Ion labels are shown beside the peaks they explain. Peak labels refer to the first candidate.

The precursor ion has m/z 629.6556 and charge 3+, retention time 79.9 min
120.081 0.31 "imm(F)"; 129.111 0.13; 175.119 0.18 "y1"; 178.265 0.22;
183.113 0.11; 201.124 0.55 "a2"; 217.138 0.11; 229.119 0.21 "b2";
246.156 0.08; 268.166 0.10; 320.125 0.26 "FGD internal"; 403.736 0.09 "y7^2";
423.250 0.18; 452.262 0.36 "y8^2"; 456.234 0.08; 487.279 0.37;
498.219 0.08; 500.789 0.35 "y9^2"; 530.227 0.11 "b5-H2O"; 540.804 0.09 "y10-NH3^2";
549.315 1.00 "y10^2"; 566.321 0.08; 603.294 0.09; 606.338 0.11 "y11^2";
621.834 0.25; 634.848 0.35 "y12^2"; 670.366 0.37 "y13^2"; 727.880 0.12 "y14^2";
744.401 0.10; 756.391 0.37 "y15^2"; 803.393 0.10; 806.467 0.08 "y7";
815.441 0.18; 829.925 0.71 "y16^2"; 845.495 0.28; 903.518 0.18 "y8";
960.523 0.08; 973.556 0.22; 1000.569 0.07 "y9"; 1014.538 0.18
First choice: EVFGDAGNPPPPSPPRPR (99%)
Theoretical neutral mass: 1885.9435 Da
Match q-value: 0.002
Protein match: Membrane protease subunit protein (RHE_CH03557, Q2K4C3)
Protein's organism: Rhizobium etli
Observed mass: 1885.945 Da

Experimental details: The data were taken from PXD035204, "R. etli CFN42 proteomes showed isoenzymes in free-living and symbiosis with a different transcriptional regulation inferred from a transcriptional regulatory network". Derived from Rhizobium etli CFN 42. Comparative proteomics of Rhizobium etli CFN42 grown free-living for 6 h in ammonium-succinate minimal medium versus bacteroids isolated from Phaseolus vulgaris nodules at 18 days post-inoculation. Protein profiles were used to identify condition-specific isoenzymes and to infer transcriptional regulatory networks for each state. Experimental condition: strain: CFN42; material: free-living cells; setting: free-living culture; time: 6 h growth; medium: minimal medium with ammonium chloride and succinate. The protease here was trypsin. Spectra from LTQ, fragmentation method HCD.